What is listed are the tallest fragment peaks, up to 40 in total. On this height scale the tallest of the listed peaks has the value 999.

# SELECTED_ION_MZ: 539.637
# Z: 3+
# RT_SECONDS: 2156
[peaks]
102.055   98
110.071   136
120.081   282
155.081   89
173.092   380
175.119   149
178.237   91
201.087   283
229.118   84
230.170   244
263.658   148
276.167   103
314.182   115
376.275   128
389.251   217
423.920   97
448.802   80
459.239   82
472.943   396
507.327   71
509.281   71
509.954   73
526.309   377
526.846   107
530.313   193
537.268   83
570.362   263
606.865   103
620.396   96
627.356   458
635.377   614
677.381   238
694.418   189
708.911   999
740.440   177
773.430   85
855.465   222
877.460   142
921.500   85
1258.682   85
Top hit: AEFGK(+229.16)DLTHLTR
ID confidence: 99%
Modifications: a TMT 6/10/11-plex tag on K5
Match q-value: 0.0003
Protein: Trans-1,2-dihydrobenzene-1,2-diol dehydrogenase (BAX, A0ABI7Y9R1)
Location: 152-163
Species: Felis catus
Precursor neutral mass: 1615.889 Da
Order not shown by the fragments: none
Peak labels: y10++ = 708.911, y9++ = 635.377, y5+ = 627.356, y10+++ = 472.943, a2+ = 173.092, y4+ = 526.309, b2+ = 201.087, Imm-F = 120.081, whole tag = 230.170, internal FGK(+229.16)D = 677.381, y7+ = 855.465, y3+ = 389.251, internal GK(+229.16)D = 530.313, y6+ = 740.440, y1+ = 175.119, y4++ = 263.658, b6+ = 877.460, Imm-H = 110.071, y5++ = 314.182, y2+ = 276.167, y8++ = 606.865, Imm-E = 102.055, y9+++ = 423.920, y11++ = 773.430, internal DL = 229.118, y4-NH3+ = 509.281

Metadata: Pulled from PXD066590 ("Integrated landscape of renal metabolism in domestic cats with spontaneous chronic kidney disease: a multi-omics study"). The specimen is from Felis catus. Conditions of this sample: material: kidney medulla. Peptides were generated by digestion with trypsin. The spectra were recorded on Orbitrap Fusion Lumos.